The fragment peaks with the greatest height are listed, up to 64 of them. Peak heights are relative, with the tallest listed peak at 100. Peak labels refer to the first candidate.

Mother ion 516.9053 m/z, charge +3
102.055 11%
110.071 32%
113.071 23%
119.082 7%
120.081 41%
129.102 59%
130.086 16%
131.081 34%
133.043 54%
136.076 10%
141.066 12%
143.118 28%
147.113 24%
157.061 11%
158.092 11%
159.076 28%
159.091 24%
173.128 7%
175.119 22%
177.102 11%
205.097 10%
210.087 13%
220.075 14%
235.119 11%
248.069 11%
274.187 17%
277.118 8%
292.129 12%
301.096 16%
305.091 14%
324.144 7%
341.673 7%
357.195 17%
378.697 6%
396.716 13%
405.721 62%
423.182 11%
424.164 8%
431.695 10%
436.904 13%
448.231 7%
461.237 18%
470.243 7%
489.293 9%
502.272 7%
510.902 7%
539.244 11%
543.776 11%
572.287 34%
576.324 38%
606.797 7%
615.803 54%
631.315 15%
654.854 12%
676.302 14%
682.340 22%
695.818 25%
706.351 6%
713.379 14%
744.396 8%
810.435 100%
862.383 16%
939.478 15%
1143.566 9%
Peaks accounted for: {"147.11": "y1", "489.29": "y3", "576.32": "y4", "713.38": "y5", "357.20": "y5²⁺", "810.44": "y6", "405.72": "y6²⁺", "939.48": "y7", "470.24": "y7²⁺", "543.78": "y8²⁺", "1143.57": "y9", "572.29": "y9²⁺", "615.80": "y10²⁺", "695.82": "y11²⁺", "159.08": "b2", "129.10": "y1-H2O", "130.09": "y1-NH3", "396.72": "y6-H2O²⁺", "461.24": "y7-H2O²⁺", "606.80": "y10-H2O²⁺", "141.07": "b2-H2O", "301.10": "b3-H2O", "131.08": "a2", "510.90": "precursor-H2O³⁺", "177.10": "int GF-CO", "205.10": "int GF", "220.08": "int C[Carbamidomethyl]S-CO", "235.12": "int PH", "248.07": "int C[Carbamidomethyl]S", "277.12": "int FE", "292.13": "int SGF", "305.09": "int C[Carbamidomethyl]SG", "102.06": "imm(E)", "110.07": "imm(H)", "120.08": "imm(F)", "133.04": "imm(C(cam))", "159.09": "imm(W)"}
Likeliest peptide: GTC[Carbamidomethyl]SGFEPHSWRK, 0.99
Formula: C67H97N21O20S
Matched intensity: 73%
Cleavages seen: 10 of 12
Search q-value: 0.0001
Source protein: LIM and cysteine-rich domains protein 1 (LMCD1, Q9NZU5)
Residues: 33-45
Organism: Homo sapiens
Neutral mass: 1547.694 Da
Stretches of unproven order: G1-T2, W11-R12

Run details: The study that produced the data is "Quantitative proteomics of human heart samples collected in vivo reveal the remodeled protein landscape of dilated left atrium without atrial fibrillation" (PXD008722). In terms of species, the sample is from Homo sapiens. The sample: material: right atrium biopsy; clinical group: mitral valve regurgitation; fraction: 3. The digestion used trypsin. Data were collected with HCD fragmentation on Q Exactive.